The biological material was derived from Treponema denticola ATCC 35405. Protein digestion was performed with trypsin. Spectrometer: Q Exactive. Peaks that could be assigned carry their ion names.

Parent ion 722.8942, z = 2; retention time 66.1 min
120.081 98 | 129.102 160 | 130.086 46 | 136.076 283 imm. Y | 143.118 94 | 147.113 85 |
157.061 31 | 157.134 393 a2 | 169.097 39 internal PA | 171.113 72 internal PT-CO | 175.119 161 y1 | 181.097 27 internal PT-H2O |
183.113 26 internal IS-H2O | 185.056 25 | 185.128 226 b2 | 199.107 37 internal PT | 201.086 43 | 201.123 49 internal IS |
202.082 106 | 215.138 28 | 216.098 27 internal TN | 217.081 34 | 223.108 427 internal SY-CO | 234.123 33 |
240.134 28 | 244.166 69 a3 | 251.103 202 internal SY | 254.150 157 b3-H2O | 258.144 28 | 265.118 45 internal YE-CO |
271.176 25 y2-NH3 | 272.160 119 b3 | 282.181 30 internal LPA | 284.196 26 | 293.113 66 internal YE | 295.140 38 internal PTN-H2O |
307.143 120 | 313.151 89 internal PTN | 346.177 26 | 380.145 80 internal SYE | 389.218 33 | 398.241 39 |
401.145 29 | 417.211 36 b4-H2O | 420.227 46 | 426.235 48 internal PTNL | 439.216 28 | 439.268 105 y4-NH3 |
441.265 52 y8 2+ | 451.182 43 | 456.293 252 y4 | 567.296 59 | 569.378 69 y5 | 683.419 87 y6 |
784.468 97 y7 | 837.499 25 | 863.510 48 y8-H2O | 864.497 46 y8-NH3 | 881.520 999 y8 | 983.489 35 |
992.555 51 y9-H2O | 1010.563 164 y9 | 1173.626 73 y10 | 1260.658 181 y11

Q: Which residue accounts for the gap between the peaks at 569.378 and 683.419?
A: A difference of 114.041 is observed; it matches asparagine (N), residue mass 114.043.

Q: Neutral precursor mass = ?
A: 1443.774 Da = 2 × (m/z − 1.00728).

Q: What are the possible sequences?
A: AISYEPTNLPALR (0.99)

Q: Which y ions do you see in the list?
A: y1, y4, y5, y6, y7, y8, y9, y10 and y11.

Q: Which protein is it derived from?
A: TPR domain protein (TDE_1127, Q73NM5), residues 467 to 479.

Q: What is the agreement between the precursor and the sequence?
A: Compared with the calculated m/z (722.8934), the error amounts to +1.2 ppm.

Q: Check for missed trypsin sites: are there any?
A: Zero missed sites.